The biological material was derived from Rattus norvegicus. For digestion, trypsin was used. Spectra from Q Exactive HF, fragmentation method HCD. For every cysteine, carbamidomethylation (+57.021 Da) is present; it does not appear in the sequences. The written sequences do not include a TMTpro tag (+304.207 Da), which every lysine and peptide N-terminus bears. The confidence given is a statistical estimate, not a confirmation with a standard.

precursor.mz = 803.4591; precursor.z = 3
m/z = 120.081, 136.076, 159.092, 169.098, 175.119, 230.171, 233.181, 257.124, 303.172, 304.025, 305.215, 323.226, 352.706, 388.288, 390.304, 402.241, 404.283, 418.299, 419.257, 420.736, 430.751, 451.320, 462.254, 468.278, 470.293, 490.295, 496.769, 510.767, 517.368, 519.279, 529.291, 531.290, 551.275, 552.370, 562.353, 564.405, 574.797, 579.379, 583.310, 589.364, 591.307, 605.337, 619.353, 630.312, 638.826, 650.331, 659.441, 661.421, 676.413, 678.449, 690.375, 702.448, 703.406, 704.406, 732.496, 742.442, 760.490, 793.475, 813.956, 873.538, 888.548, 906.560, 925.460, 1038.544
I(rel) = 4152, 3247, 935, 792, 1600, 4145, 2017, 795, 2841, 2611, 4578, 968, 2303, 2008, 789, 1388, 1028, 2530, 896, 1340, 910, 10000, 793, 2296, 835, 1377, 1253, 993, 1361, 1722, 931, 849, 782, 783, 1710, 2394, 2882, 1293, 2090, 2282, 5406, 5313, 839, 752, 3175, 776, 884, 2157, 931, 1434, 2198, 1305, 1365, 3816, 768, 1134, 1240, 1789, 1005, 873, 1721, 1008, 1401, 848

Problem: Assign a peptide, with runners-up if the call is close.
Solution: YHVVGCQQLLLDNLK
Confidence in the match: 0.99

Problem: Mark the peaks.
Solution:
* 451.320 = y1
* 564.405 = y2
* 678.449 = y3
* 793.475 = y4
* 906.560 = y5
* 468.278 = b1
* 605.337 = b2
* 303.172 = b2++
* 704.406 = b3
* 352.706 = b3++
* 402.241 = b4++
* 430.751 = b5++
* 510.767 = b6++
* 574.797 = b7++
* 638.826 = b8++
* 661.421 = y3-NH3
* 888.548 = y5-H2O
* 630.312 = b8-NH3++
* 676.413 = a3
* 257.124 = int. QQ
* 136.076 = Y immonium
* 305.215 = cleaved tag